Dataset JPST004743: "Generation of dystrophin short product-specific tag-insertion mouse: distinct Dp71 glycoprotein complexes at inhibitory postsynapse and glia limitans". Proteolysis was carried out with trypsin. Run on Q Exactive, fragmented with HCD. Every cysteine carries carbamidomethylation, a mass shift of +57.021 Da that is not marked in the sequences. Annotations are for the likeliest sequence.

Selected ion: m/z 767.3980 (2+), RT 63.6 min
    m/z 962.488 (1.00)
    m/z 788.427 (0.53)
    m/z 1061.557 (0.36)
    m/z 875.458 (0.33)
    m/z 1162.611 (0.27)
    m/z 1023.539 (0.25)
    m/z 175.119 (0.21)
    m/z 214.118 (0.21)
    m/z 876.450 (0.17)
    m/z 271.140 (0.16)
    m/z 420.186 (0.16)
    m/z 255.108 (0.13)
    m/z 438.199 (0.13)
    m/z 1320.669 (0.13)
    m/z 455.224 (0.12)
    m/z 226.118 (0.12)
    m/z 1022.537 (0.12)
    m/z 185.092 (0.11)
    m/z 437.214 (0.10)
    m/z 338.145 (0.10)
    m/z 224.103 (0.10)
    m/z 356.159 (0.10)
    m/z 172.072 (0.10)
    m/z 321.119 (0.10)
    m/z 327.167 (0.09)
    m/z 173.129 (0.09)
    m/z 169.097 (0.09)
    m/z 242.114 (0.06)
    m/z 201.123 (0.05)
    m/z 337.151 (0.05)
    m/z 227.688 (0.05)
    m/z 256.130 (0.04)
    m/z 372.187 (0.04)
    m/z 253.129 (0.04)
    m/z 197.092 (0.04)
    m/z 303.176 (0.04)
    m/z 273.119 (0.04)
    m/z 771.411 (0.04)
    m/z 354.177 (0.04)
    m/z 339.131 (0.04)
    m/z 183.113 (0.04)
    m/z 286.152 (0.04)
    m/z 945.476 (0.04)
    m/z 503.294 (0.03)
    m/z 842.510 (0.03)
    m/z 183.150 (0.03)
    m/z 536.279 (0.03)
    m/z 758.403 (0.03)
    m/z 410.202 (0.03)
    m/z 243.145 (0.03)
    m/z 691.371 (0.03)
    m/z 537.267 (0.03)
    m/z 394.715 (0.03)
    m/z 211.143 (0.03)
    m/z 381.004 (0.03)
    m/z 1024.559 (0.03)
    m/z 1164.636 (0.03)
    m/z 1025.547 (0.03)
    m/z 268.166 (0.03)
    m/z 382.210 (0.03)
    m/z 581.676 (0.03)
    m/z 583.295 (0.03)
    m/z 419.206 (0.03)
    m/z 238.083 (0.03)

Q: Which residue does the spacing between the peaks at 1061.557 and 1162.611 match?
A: Between the peaks lies a gap of 101.054, matching threonine (T), for which the residue mass is 101.048.

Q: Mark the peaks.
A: {"y1 +R": 175.12, "y2 +Q": 303.18, "y4 +SL": 503.29, "y6 +ST": 691.37, "y7 +P": 788.43, "y7 2+": 394.72, "y8 +S": 875.46, "y9 +S": 962.49, "y10 +V": 1061.56, "y11 +T": 1162.61, "y13 +GT": 1320.67, "b2 +VN": 214.12, "b3 +G": 271.14, "b4 +T": 372.19, "y2-NH3": 286.15, "b2-NH3": 197.09, "b3-H2O": 253.13, "b4-H2O": 354.18, "b5-H2O": 455.22, "a3": 243.15, "int(NG)": 172.07, "int(TV-CO)": 173.13, "int(TV-H2O)": 183.11, "int(SP)": 185.09, "int(TV)": 201.12, "int(NGT-H2O)": 255.11, "int(NGT)": 273.12}

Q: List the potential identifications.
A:
1. VNGTTVSSPSTSLQR: 99%

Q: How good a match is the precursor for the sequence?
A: +1.3 ppm, based on a calculated m/z of 767.3970.

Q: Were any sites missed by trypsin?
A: Zero missed sites.

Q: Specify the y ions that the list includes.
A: y1, y2, y4, y6, y7, y8, y9, y10, y11 and y13.

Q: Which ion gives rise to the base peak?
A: At m/z 962.488: y9, corresponding to the last 9 residues (SSPSTSLQR), charge 1+.